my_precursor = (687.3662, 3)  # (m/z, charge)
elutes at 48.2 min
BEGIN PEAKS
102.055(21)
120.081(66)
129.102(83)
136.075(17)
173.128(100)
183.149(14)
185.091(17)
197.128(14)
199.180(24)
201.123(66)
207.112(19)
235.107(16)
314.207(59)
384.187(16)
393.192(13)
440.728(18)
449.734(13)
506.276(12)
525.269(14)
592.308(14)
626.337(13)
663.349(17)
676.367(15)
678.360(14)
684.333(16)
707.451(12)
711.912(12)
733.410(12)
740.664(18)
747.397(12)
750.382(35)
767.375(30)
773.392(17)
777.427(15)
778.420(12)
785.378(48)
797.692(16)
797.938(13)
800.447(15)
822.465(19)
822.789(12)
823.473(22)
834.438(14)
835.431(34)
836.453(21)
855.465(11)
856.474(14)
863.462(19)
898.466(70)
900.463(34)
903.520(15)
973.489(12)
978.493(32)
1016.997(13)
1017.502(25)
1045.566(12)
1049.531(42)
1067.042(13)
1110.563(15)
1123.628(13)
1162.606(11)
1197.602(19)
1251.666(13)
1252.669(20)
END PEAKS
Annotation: 592.308 y5 | 663.349 y6 +A | 750.382 y7 +S | 863.462 y8 +L | 978.493 y9 +D | 1049.531 y10 +A | 525.269 y10^2 | 1162.606 y11 +L | 684.333 b6 | 785.378 b7 +T | 393.192 b7^2 | 898.466 b8 +L | 449.734 b8^2 | 506.276 b9^2 +L | 1197.602 b11 +AD | 129.102 y1-H2O | 767.375 b7-H2O | 384.187 b7-H2O^2 | 440.728 b8-H2O^2 | 102.055 Imm-E
Interpretation: [Delta:H(2)C(2)]-SRGDLETLLADLSAGMKEK (0.35); or other (0.65)

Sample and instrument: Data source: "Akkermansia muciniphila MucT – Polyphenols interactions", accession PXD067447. Sample from Akkermansia muciniphila ATCC BAA-835. Sample details: strain: MucT (ATCC BAA-835); material: cells; medium: basal medium; treatment: vehicle control; time: 21 h. Enzyme used for proteolysis: trypsin. For these measurements the instrument was Orbitrap Exploris 480 and fragmentation was done by HCD.